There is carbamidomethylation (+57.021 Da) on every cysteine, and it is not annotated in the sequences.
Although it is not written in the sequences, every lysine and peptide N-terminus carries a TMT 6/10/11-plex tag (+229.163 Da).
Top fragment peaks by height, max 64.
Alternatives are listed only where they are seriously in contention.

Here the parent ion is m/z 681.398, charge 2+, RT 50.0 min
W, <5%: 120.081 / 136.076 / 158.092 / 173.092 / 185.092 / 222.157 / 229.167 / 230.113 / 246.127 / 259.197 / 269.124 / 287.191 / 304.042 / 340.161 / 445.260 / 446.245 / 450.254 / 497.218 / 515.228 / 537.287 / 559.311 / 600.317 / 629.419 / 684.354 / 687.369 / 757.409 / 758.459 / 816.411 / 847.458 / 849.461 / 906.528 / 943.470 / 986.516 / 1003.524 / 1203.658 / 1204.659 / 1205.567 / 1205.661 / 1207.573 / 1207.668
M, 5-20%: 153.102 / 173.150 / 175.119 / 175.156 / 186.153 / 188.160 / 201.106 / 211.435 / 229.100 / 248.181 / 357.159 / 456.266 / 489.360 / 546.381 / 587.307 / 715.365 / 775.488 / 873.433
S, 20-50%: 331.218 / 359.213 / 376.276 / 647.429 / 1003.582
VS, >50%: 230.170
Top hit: EPMQTGIK (70%) or EPMQTGLK (25%)
These differ only by I and L, which have the same mass.
Observed mass: 1360.781 Da
Matched peaks for the leading candidate: 230.170: tag ion, 359.213: b1, 331.218: a1, 376.276: y1, 1003.582: y7, 647.429: y4, 546.381: y3, 201.106: int PM-CO, 357.159: int PMQ, 715.365: b4, 587.307: b3, 775.488: y5, 456.266: b2, 229.100: int PM, 489.360: y2, 873.433: b6, 758.459: y5-NH3, 559.311: a3, 986.516: b7, 816.411: b5, 515.228: int PMQTG, 687.369: a4, 906.528: y6, 230.113: int QT, 629.419: y4-H2O

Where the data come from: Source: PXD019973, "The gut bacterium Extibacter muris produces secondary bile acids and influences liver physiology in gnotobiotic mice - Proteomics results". Organism of origin: Mus musculus. The sample: material: liver. The protease used was trypsin. Instrument of acquisition: Q Exactive HF.